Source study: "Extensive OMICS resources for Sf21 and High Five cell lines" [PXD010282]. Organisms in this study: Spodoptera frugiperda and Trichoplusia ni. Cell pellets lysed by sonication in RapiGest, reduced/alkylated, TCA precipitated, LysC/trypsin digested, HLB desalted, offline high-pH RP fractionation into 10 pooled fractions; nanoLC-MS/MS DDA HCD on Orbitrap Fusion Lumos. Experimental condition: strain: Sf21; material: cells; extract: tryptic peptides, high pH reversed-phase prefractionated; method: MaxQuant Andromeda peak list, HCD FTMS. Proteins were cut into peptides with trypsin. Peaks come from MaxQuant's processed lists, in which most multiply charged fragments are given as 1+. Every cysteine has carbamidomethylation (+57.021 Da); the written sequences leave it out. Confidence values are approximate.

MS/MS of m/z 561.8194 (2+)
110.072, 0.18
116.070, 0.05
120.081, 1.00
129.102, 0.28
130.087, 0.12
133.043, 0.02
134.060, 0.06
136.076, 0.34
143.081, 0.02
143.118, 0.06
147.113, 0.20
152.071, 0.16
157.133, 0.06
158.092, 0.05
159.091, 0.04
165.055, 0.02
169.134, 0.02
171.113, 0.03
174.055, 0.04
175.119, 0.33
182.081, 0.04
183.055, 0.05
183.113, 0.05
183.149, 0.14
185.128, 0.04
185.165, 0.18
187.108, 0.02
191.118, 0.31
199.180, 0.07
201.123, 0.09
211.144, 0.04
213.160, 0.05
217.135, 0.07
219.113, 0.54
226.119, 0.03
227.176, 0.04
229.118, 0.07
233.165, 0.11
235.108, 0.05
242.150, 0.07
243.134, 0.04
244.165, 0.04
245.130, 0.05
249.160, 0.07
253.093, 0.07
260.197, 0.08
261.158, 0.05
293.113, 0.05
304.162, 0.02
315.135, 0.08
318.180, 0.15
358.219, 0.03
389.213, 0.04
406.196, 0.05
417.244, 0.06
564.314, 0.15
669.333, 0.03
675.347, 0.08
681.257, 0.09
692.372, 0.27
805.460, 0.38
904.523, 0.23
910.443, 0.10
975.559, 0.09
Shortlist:
- FAVIQFLER (99%)
Theoretical neutral mass: 1121.6233 Da | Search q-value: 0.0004 | Neutral mass: 1121.624 Da
Fragment annotation: 175.12: y1, 304.16: y2, 417.24: y3, 564.31: y4, 692.37: y5, 805.46: y6, 904.52: y7, 975.56: y8, 219.11: b2, 318.18: b3, 158.09: y1-NH3, 675.35: y5-NH3, 191.12: a2, 143.12: internal AV-CO, 171.11: internal AV, 185.17: internal VI-CO, 213.16: internal VI, 233.17: internal FL-CO, 242.15: internal IQ, 243.13: internal LE, 261.16: internal FL, 120.08: Imm-F